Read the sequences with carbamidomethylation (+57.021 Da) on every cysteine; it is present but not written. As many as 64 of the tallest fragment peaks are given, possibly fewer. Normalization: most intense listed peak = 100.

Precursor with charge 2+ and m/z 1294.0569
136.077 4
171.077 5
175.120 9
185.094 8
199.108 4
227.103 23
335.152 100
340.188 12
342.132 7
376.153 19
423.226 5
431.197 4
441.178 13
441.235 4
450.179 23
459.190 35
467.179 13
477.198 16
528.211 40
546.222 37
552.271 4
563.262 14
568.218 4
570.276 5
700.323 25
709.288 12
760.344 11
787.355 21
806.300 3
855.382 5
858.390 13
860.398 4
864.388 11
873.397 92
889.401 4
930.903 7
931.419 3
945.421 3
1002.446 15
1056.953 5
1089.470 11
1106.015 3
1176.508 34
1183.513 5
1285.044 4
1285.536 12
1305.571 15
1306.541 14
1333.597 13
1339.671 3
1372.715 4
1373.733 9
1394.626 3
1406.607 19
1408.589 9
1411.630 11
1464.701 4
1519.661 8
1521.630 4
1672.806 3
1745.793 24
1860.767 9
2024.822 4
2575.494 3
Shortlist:
1. (pyro)-QYTTSYDPELTESSGSASHIDCR | 0.99
Modified residues: cyclisation to pyroglutamate on the N-terminus; Chemical formula: C107H159N29O44S; Calculated mass: 2586.0816 Da; Bonds covered: 18 of 22; Protein: Complement component C9 (C9, P02748); Residues whose order the peaks leave open: Q1-T3, S5-Y6, P8-E9
Fragment assignments: {"136.077": "immonium Y", "175.120": "y1", "199.108": "PE-CO internal", "227.103": "PE internal", "335.152": "y2", "340.188": "PEL internal", "342.132": "DPE internal", "376.153": "b3", "441.235": "PELT internal", "450.179": "y3", "459.190": "b4-H2O", "467.179": "TSYD internal", "477.198": "b4", "546.222": "b5-H2O", "563.262": "y4", "570.276": "PELTE internal", "700.323": "y5", "709.288": "b6-H2O", "760.344": "y14(2+)", "787.355": "y6", "858.390": "y7", "864.388": "y16-H2O(2+)", "873.397": "y16(2+)", "930.903": "y17(2+)", "945.421": "y8", "1002.446": "y9", "1089.470": "y10", "1176.508": "y11", "1285.044": "parent-H2O(2+)", "1285.536": "parent-NH3(2+)", "1305.571": "y12", "1406.607": "y13", "1519.661": "y14", "1745.793": "y16", "2024.822": "b19"}

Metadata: Sampled organism(s): Homo sapiens. Experimental condition: method: Q Exactive, LC-MS/MS. The technique used to fragment the peptides was HCD.